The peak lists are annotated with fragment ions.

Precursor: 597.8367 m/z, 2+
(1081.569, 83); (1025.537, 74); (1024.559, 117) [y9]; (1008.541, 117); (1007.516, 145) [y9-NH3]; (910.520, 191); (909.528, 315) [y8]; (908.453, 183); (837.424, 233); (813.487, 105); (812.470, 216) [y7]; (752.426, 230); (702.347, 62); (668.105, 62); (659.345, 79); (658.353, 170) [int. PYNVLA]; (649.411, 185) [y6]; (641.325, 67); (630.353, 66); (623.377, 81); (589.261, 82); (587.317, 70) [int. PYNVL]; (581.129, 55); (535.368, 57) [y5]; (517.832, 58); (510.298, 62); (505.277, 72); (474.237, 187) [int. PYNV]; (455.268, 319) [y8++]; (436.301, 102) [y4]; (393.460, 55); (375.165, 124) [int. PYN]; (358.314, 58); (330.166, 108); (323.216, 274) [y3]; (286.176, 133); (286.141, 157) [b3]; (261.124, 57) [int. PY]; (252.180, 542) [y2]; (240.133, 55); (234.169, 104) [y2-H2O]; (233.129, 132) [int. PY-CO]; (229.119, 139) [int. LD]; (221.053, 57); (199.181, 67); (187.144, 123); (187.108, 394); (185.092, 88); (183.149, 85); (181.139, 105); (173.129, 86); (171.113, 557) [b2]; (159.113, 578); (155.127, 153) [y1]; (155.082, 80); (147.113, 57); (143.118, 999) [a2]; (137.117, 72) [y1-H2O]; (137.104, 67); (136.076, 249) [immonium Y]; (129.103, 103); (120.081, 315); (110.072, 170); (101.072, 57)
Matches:
1. GLDPYNVLAPK(+8) [near certain]
Modifications: a heavy SILAC label on K11; Molecular formula: C49[13C]6H87N11[15N]2O16; Precursor error: +4.4 ppm; Cleavages seen: 9 of 10; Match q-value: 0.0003; Taxon: Homo sapiens; Observed mass: 1193.659 Da

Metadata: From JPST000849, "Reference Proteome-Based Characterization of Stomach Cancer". Source organism: Homo sapiens. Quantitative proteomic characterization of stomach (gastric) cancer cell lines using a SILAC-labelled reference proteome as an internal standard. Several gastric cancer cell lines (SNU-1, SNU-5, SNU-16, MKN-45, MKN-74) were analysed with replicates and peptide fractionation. Recorded for this sample: strain: SNU-1; material: cells; health: stomach cancer; fraction: fraction 7. Cleaved with trypsin. For these measurements the instrument was Q Exactive and fragmentation was done by HCD.